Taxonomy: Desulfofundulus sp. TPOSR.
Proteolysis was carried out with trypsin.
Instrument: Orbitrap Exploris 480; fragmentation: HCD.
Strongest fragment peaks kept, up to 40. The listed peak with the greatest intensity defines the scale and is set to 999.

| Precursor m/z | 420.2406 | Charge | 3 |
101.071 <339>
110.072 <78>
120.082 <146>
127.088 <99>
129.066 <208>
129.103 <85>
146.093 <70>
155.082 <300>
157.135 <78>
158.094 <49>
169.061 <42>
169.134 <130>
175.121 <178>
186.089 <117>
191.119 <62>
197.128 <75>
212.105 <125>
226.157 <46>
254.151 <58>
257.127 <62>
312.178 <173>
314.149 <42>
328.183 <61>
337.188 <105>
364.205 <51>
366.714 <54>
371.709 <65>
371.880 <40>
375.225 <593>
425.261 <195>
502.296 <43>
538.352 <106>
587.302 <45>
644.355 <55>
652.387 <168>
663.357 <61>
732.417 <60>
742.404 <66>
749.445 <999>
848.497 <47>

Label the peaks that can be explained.
175.121 [y1] | 312.178 [y2] | 425.261 [y3] | 538.352 [y4] | 652.387 [y5] | 749.445 [y6] | 375.225 [y6++] | 848.497 [y7] | 129.066 [b2] | 257.127 [b3] | 314.149 [b4] | 158.094 [y1-NH3] | 732.417 [y6-NH3] | 366.714 [y6-NH3++] | 101.071 [a2] | 127.088 [internal-GP-CO] | 155.082 [internal-GP] | 169.134 [internal-PV-CO] | 186.089 [internal-GQ] | 197.128 [internal-PV] | 212.105 [internal-PN] | 254.151 [internal-GPV] | 110.072 [imm(H)]

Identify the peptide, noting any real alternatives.
AGQGPVPNLIHR - 99%

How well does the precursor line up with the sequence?
A theoretical m/z of 420.2387 puts the error at +4.6 ppm.

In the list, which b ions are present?
b2, b3 and b4.